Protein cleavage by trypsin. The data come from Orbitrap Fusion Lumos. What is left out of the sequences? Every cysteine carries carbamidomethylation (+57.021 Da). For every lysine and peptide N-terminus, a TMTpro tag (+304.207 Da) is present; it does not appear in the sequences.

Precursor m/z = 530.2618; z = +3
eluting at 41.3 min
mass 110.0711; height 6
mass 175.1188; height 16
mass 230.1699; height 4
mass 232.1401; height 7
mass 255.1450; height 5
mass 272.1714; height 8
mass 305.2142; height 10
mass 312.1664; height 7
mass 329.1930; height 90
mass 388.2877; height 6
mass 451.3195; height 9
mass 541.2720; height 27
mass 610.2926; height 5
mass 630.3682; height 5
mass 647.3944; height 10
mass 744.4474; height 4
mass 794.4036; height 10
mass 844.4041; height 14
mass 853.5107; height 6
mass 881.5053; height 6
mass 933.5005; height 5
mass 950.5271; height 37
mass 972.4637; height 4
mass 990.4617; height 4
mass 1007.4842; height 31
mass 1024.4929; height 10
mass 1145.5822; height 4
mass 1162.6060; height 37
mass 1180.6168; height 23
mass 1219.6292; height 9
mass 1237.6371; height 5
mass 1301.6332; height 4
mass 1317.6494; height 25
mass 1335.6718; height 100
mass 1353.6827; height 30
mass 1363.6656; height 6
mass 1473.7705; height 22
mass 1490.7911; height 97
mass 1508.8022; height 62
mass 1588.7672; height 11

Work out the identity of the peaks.
175.1188: y1 | 272.1714: y2 | 329.1930: y3 | 541.2720: y5 | 647.3944: b2 | 744.4474: b3 | 881.5053: b4 | 255.1450: y2-NH3 | 312.1664: y3-NH3 | 610.2926: y6-H3PO4 | 844.4041: y8-H3PO4 | 630.3682: b2-NH3 | 950.5271: b5-H3PO4 | 1162.6060: b7-H3PO4 | 1219.6292: b8-H3PO4 | 853.5107: a4 | 1588.7672: prec | 110.0711: Imm-H | 305.2142: tag ion

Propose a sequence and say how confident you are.
1) WRPHS[Phospho]PDGPR [high]